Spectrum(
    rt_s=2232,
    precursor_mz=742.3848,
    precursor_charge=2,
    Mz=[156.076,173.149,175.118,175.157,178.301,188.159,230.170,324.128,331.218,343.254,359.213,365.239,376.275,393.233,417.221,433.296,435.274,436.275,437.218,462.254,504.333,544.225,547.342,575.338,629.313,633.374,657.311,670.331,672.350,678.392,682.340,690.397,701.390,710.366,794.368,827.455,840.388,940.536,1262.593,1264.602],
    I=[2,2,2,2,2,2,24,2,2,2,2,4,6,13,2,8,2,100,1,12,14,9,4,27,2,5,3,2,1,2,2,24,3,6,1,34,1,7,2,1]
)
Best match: (tmt)-YC(triox)LHGEAGK(tmt) - highly likely
Calculated mass: 1482.7543 Da; Mass error: +0.5 ppm; Cleavages seen: 8 of 8; Neutral mass: 1482.755 Da; Order not fixed by the main ion series: none
Matched peaks:
cleaved tag 230.170
int HGE 324.128
a1 365.239
y1 376.275
b1 393.233
y2 433.296
y3 504.333
b2 544.225
a3 629.313
y4 633.374
b3 657.311
y5 690.397
b4 794.368
y6 827.455
y7 940.536

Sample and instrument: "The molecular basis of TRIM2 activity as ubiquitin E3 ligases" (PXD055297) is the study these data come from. The study covers Homo sapiens and Mus musculus. Sample conditions: method: TMT isobaric labelling, high pH reversed-phase fractionation, nanoLC-MS/MS DDA; fraction: fraction 10. Proteins were subjected to digestion with trypsin. Fragmentation mode: HCD.